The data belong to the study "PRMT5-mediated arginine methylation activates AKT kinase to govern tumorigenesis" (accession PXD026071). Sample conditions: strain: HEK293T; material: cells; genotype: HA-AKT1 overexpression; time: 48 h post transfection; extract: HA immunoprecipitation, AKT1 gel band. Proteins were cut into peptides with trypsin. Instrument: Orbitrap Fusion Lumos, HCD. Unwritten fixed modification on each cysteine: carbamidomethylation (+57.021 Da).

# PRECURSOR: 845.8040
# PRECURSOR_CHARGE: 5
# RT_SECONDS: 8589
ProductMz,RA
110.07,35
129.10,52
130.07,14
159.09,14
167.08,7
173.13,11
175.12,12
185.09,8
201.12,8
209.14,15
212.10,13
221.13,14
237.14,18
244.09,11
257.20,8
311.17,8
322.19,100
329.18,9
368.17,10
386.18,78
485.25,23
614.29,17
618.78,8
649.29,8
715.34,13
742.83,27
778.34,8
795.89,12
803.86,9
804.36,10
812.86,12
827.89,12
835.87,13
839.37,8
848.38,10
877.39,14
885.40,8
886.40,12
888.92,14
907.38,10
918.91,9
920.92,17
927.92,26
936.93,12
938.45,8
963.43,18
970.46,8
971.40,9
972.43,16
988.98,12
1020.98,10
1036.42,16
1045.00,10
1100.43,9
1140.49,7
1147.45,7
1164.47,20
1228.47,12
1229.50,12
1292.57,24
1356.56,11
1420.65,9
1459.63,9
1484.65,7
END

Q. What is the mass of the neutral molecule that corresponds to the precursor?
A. 4223.984 Da, found by subtracting 1.00728 from the m/z and multiplying the difference by 5.

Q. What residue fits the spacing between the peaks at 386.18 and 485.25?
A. Spacing 99.07 -> valine (V), residue mass 99.07.

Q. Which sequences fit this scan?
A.
- TFHVETPEEREEWTTAIQTVADGLKKQEEEEM[Oxidation]DFR, probability 0.99

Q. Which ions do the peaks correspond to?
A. 322.19 [y(2)], 386.18 [b(3)], 110.07 [imm. H], 742.83 [b(12)++], 927.92 [b(15)-H2O++], 1292.57 [y(10)-CH4SO], 485.25 [b(4)], 1164.47 [y(9)-CH4SO], 963.43 [b(16)-H2O++], 237.14 [HV internal], 920.92 [y(15)++], 614.29 [b(5)], 972.43 [b(16)++], 1036.42 [y(8)-CH4SO], 209.14 [HV-CO internal], 888.92 [y(15)-CH4SO++], 221.13 [a(2)], 877.39 [b(14)-H2O++], 159.09 [imm. W], 835.87 [b(13)++], 715.34 [b(6)], 988.98 [y(17)-CH4SO++], 1228.47 [y(9)], 886.40 [b(14)++], 936.93 [b(15)++], 795.89 [y(13)-CH4SO++], 827.89 [y(13)++], 175.12 [y(1)], 1356.56 [y(10)], 173.13 [TV-CO internal], 244.09 [ADG internal], 368.17 [b(3)-H2O], 1020.98 [y(17)++], 907.38 [y(7)-CH4SO], 329.18 [QTV internal], 1100.43 [y(8)], 649.29 [y(5)-CH4SO], 778.34 [y(6)-CH4SO], 885.40 [y(14)++], 257.20 [KK internal], 970.46 [y(16)++], 311.17 [QTV-H2O internal], 201.12 [TV internal], 1484.65 [b(12)]

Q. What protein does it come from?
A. RAC-alpha serine/threonine-protein kinase (AKT1, P31749), residues 87 to 121.

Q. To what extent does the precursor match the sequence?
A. The error is +5.7 ppm relative to the theoretical m/z of 845.7991.

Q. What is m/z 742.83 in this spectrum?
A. That peak, m/z 742.83, is b(12)++: the first 12 residues (TFHVETPEEREE), charge 2+.

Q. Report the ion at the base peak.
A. It is y(2) at m/z 322.19: the last 2 residues (FR), charge 1+.